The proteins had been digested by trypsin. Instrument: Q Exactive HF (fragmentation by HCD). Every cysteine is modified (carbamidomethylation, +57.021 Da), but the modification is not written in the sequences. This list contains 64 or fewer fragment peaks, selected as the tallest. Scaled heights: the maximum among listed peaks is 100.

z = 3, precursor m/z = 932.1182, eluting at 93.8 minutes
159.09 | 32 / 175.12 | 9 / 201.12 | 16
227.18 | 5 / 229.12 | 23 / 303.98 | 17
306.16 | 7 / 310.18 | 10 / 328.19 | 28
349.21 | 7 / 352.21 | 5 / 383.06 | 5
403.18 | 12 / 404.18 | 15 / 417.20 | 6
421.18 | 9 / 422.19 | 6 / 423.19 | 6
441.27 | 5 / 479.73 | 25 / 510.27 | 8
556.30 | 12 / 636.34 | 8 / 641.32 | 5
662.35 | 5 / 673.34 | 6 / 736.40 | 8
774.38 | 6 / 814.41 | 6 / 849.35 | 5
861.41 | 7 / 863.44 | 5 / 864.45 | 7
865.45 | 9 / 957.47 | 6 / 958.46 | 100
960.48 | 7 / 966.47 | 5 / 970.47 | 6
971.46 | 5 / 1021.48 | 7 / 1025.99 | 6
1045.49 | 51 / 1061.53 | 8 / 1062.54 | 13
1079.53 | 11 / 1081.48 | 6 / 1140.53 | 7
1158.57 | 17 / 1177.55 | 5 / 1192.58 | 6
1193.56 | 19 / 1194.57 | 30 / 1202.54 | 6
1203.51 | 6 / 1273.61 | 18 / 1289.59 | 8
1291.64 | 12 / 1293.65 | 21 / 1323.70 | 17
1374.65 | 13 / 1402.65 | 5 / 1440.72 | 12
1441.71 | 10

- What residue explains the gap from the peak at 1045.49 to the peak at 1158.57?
  Observed difference: 113.08. Matching residue: leucine or isoleucine (L/I). Residue mass: 113.08.

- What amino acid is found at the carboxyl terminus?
  Arginine, R.

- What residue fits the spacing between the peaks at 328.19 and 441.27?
  The residue matching the gap of 113.08 is leucine or isoleucine (L/I), residue mass 113.08.

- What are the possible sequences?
  EVVLDPDTTSYSLTDLSPSTYYTAR (prob. 99%)

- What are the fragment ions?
  y1 = 175.12 | a2 = 201.12 | b2 = 229.12 | b3-H2O = 310.18 | b3 = 328.19 | internal SLTD = 417.20 | b4 = 441.27 | y8^2 = 479.73 | y4 = 510.27 | b5 = 556.30 | y5 = 673.34 | y6 = 774.38 | y7 = 861.41 | y8 = 958.46 | b9 = 970.47 | y9 = 1045.49 | y10 = 1158.57 | y21^2 = 1177.55 | b11-H2O = 1202.54 | y11 = 1273.61 | b12-H2O = 1289.59 | y12 = 1374.65 | b13-H2O = 1402.65

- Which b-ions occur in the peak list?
  b2, b3, b4, b5 and b9.